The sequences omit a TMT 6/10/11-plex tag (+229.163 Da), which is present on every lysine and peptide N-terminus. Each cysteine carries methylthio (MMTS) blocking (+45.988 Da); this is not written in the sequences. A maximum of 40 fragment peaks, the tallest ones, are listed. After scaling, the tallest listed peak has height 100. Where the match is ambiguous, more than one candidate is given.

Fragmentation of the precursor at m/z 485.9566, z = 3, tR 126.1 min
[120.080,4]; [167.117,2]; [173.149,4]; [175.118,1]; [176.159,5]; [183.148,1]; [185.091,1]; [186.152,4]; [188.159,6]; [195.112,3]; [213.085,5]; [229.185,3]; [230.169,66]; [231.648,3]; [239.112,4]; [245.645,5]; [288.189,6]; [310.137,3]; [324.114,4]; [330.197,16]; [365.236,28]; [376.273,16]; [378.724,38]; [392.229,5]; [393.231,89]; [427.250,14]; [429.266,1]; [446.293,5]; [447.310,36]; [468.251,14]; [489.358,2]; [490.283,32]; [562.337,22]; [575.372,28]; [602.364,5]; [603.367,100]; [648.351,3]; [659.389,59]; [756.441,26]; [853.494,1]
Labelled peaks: 376.273 (y1) | 447.310 (y2) | 562.337 (y3) | 659.389 (y4) | 330.197 (y4^2) | 756.441 (y5) | 378.724 (y5^2) | 853.494 (y6) | 427.250 (y6^2) | 393.231 (b1) | 490.283 (b2) | 603.367 (b3) | 365.236 (a1) | 575.372 (a3) | 167.117 (int(PP-CO)) | 185.091 (int(PD-CO)) | 195.112 (int(PP)) | 213.085 (int(PD)) | 310.137 (int(PPD)) | 230.169 (whole tag)
Potential peptides:
1. YPIPPPDAK (firm, 99%)
Modified residues: only the fixed ones; Calculated monoisotopic mass: 1454.8539 Da; Share of listed intensity explained: 87%; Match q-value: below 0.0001; Neutral mass: 1454.848 Da; Order taken from the database: none

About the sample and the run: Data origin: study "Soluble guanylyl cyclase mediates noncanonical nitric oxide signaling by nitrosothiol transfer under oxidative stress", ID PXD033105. Species listed for the study: Mus musculus and Rattus norvegicus. Digestion enzyme: trypsin. Instrument = Q Exactive HF.